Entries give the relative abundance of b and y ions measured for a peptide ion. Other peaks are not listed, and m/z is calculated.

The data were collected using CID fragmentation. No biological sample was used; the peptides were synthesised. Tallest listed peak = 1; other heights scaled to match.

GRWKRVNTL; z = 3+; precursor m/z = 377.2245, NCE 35
132.1019 ... 0.213 "y1"
200.6082 ... 0.003 "b3²⁺"
214.1299 ... 0.044 "b2"
233.1496 ... 0.108 "y2"
264.6557 ... 0.003 "b4²⁺"
342.7063 ... 0.111 "b5²⁺"
347.1925 ... 0.121 "y3"
365.7321 ... 0.595 "y6²⁺"
392.2405 ... 0.052 "b6²⁺"
400.2092 ... 0.023 "b3"
446.2609 ... 0.001 "y4"
449.2619 ... 0.744 "b7²⁺"
458.7718 ... 0.082 "y7²⁺"
499.7858 ... 1.000 "b8²⁺"
528.3041 ... 0.005 "b4"
602.3621 ... 0.013 "y5"
684.4052 ... 0.002 "b5"

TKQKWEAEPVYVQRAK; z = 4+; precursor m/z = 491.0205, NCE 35
147.1128 ... 0.019 "y1"
168.1080 ... 0.005 "y4³⁺"
201.1309 ... 0.027 "y5³⁺"
218.1499 ... 0.024 "y2"
224.7991 ... 0.015 "b5³⁺"
230.1499 ... 0.148 "b2"
243.6554 ... 0.028 "b4²⁺"
251.6584 ... 0.035 "y4²⁺"
267.8133 ... 0.018 "b6³⁺"
288.5081 ... 0.010 "y7³⁺"
301.1927 ... 0.151 "y5²⁺"
320.8590 ... 0.080 "y8³⁺"
334.5065 ... 0.011 "b8³⁺"
336.6950 ... 0.124 "b5²⁺"
358.2085 ... 0.134 "b3"
366.8575 ... 0.014 "b9³⁺"
374.2510 ... 0.183 "y3"
382.7243 ... 0.367 "y6²⁺"
401.2163 ... 0.122 "b6²⁺"
430.5665 ... 0.050 "y11³⁺"
432.2585 ... 0.080 "y7²⁺"
436.7349 ... 0.042 "b7²⁺"
454.2347 ... 0.028 "b11³⁺"
480.7849 ... 1.000 "y8²⁺"
486.3035 ... 0.017 "b4"
492.5929 ... 0.001 "y12³⁺"
501.2562 ... 0.156 "b8²⁺"
502.3096 ... 0.593 "y4"
529.9437 ... 0.038 "b13³⁺"
535.2912 ... 0.181 "y13³⁺"
545.3062 ... 0.111 "y9²⁺"
549.7825 ... 0.311 "b9²⁺"
577.9774 ... 0.155 "y14³⁺"
580.8248 ... 0.830 "y10²⁺"
581.9774 ... 0.201 "b14³⁺"
599.3168 ... 0.423 "b10²⁺"
601.3780 ... 0.494 "y5"
605.6564 ... 0.106 "b15³⁺"
620.6757 ... 0.255 "y15³⁺"
645.3461 ... 0.469 "y11²⁺"
672.3828 ... 0.195 "b5"
680.8484 ... 0.467 "b11²⁺"
730.3826 ... 0.025 "b12²⁺"
738.3857 ... 0.415 "y12²⁺"
764.4413 ... 0.370 "y6"
794.4119 ... 0.034 "b13²⁺"
801.4254 ... 0.019 "b6"
802.4332 ... 0.042 "y13²⁺"
863.5098 ... 0.020 "y7"
866.4625 ... 0.007 "y14²⁺"
872.4625 ... 0.030 "b7"
930.5099 ... 0.002 "y15²⁺"
960.5625 ... 0.052 "y8"
1001.5051 ... 0.061 "b8"
1089.6051 ... 0.004 "y9"
1098.5579 ... 0.002 "b9"
1160.6422 ... 0.004 "y10"
1197.6262 ... 0.003 "b10"

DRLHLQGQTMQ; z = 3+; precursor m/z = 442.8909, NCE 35
147.0764 ... 0.170 "y1"
193.1133 ... 0.001 "b3²⁺"
272.1353 ... 0.001 "b2"
278.1169 ... 0.016 "y2"
318.1848 ... 0.001 "b5²⁺"
379.1646 ... 0.012 "y3"
382.2141 ... 0.004 "b6²⁺"
385.2194 ... 0.054 "b3"
410.7249 ... 0.004 "b7²⁺"
522.2783 ... 0.003 "b4"
528.2687 ... 0.002 "y9²⁺"
590.7982 ... 1.000 "b10²⁺"
635.3624 ... 0.003 "b5"
692.3032 ... 0.001 "y6"
763.4210 ... 0.002 "b6"
805.3873 ... 0.001 "y7"
820.4424 ... 0.001 "b7"
948.5010 ... 0.001 "b8"
1049.5487 ... 0.001 "b9"

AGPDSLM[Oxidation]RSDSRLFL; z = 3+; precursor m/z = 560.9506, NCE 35
226.1186 ... 0.008 "b3"
279.1703 ... 0.025 "y2"
318.1974 ... 0.001 "y5²⁺"
341.1456 ... 0.050 "b4"
375.7109 ... 0.001 "y6²⁺"
392.2544 ... 0.015 "y3"
419.2269 ... 0.001 "y7²⁺"
422.7027 ... 0.029 "b8²⁺"
428.1776 ... 0.031 "b5"
466.2187 ... 0.029 "b9²⁺"
497.2774 ... 0.346 "y8²⁺"
523.7322 ... 0.169 "b10²⁺"
541.2617 ... 0.036 "b6"
567.2482 ... 0.001 "b11²⁺"
570.7952 ... 0.149 "y9²⁺"
627.3372 ... 0.194 "y10²⁺"
635.3875 ... 0.129 "y5"
645.2988 ... 0.031 "b12²⁺"
670.8532 ... 0.365 "y11²⁺"
688.2971 ... 0.018 "b7"
701.8408 ... 0.109 "b13²⁺"
728.3666 ... 0.244 "y12²⁺"
750.4145 ... 0.043 "y6"
775.3750 ... 0.386 "b14²⁺"
776.8931 ... 1.000 "y13²⁺"
805.4037 ... 0.213 "y14²⁺"
837.4465 ... 0.026 "y7"
844.3982 ... 0.001 "b8"
993.5476 ... 0.001 "y8"
1046.4572 ... 0.003 "b10"